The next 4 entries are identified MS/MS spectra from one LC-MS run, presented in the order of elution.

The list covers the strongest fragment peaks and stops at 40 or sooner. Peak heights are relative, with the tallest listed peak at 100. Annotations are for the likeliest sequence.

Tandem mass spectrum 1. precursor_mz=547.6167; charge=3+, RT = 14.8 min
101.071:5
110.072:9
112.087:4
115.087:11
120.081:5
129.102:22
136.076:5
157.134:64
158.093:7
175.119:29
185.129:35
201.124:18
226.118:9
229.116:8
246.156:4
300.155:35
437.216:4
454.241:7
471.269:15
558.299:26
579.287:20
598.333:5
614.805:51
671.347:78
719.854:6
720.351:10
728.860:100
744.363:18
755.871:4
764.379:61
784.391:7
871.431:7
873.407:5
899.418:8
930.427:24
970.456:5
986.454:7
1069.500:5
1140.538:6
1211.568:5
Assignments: y1 +R at 175.119 | y2 +A at 246.156 | y4 +PQ at 471.269 | y5 +S at 558.299 | y7 +GE at 744.363 | y8 +E at 873.407 | y9 +G at 930.427 | y11^2+ +AR at 579.287 | y12^2+ +A at 614.805 | y13^2+ +L at 671.347 | y14^2+ +D at 728.860 | y15^2+ +A at 764.379 | b2 +LA at 185.129 | b3 +D at 300.155 | y1-NH3 at 158.093 | y4-NH3 at 454.241 | y10-NH3 at 1069.500 | y11-NH3 at 1140.538 | y12-NH3 at 1211.568 | y14-H2O^2+ at 719.854 | y14-NH3^2+ at 720.351 | y15-NH3^2+ at 755.871 | a2 at 157.134 | internal PQ at 226.118 | Q immonium at 101.071 | R-NH3 immonium at 112.087
Peptide: LADLAARGEGESPQAR, 99%
PTMs: none
Elemental formula: C67H113N23O25
Calculated monoisotopic mass: 1639.8278 Da
Precursor mass error: +0.3 ppm
Organism: Homo sapiens

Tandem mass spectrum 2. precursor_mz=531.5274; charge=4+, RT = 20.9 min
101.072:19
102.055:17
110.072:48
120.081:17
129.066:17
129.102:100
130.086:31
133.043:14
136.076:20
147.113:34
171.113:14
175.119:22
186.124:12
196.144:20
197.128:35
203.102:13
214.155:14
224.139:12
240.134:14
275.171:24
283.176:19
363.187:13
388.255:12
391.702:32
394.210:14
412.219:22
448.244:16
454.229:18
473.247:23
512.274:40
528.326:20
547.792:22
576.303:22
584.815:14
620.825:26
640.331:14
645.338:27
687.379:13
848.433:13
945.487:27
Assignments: y1 +K at 147.113 | y3 +SE at 363.187 | y7 at 848.433 | y8 +P at 945.487 | y8^2+ at 473.247 | y11^2+ +PPT at 620.825 | y1-H2O at 129.102 | y1-NH3 at 130.086 | b2-H2O at 224.139 | b4-H2O at 454.229 | a1 at 101.072 | a2 at 214.155 | internal PGK at 283.176 | internal EPGK at 412.219 | E immonium at 102.055
Peptide: QLTEPGKEPPTPDKEISEK, 90%
PTMs: none
Elemental formula: C92H151N23O34
Calculated monoisotopic mass: 2122.0794 Da
Precursor mass error: +0.5 ppm
Organism: Homo sapiens

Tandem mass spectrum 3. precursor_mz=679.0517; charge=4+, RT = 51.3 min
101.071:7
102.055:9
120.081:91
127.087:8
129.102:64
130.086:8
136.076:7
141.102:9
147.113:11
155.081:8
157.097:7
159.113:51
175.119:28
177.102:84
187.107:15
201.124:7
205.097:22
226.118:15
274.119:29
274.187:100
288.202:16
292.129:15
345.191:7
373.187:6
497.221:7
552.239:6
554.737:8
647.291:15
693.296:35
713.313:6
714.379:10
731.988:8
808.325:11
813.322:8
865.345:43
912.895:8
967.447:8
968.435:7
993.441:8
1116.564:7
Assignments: y1 +R at 175.119 | y2 +V at 274.187 | y6 at 693.296 | y7 +D at 808.325 | y8 +G at 865.345 | y9 +K at 993.441 | y9^2+ at 497.221 | y10^2+ +D at 554.737 | y14^2+ at 813.322 | y16^2+ +AK at 912.895 | y20^3+ at 731.988 | b2 +GF at 205.097 | b3 +S at 292.129 | b3-H2O at 274.119 | b4-H2O at 373.187 | a2 at 177.102 | internal GP-CO at 127.087 | internal GP at 155.081 | internal SV-CO at 159.113 | internal SV at 187.107 | Q immonium at 101.071 | E immonium at 102.055 | F immonium at 120.081
Peptide: GFSVEGPSQAKIEC(cam)DDKGDGSC(cam)DVR, 99%
PTMs: carbamidomethylation on C14 and carbamidomethylation on C22
Elemental formula: C109H173N33O44S2
Calculated monoisotopic mass: 2712.1756 Da
Precursor mass error: +0.8 ppm
Organism: Homo sapiens

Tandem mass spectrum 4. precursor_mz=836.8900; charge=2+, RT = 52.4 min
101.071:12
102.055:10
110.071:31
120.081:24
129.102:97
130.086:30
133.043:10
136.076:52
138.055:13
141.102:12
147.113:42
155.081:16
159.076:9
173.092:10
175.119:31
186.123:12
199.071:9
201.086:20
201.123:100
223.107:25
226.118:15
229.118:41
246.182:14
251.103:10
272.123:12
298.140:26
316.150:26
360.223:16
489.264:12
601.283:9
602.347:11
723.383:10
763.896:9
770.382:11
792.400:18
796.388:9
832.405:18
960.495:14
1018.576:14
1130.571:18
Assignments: y1 +K at 147.113 | y2 +V at 246.182 | y3 +N at 360.223 | y4 +E at 489.264 | y5 +L at 602.347 | y7 +DD at 832.405 | y8 +K at 960.495 | b2 +DL at 229.118 | b3 +S at 316.150 | y1-H2O at 129.102 | y1-NH3 at 130.086 | y10-CH4SO at 1130.571 | y13-H2O^2+ at 770.382 | b3-H2O at 298.140 | a2 at 201.123 | internal SY-CO at 223.107 | internal SY at 251.103 | E immonium at 102.055 | Y immonium at 136.076
Peptide: DLSYSM(ox)KDDLENVK, 99%
PTMs: oxidation on M6
Elemental formula: C70H113N17O28S
Calculated monoisotopic mass: 1671.7662 Da
Precursor mass error: -0.4 ppm
Organism: Homo sapiens

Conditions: Material from Homo sapiens was analysed. Experimental condition: material: primary fibroblasts; treatment: untreated control; extract: cytoplasmic fraction; method: LC-MS/MS data-dependent, Q Exactive, label-free. MS2 fragmentation method: HCD.